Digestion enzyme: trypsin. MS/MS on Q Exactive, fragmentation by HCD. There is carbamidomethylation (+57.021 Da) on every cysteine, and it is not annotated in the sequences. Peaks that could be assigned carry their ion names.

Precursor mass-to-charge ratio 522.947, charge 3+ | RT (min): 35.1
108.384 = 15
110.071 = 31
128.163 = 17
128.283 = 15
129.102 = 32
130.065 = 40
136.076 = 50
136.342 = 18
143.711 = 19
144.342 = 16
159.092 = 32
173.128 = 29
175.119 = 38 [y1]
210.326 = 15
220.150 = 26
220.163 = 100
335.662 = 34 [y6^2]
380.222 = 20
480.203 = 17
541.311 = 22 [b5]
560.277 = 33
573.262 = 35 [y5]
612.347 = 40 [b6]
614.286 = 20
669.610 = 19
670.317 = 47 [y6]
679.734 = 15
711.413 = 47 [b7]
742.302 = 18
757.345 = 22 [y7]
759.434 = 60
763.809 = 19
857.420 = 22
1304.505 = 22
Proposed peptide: RLDGVAVVSPDDAPR (99%)
Elemental formula: C66H111N21O23
Explained intensity: 28%
Bond coverage: 7 of 14
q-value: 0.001
Precursor neutral mass: 1565.819 Da
Residues the ladder does not order: R1-V5, D11-P14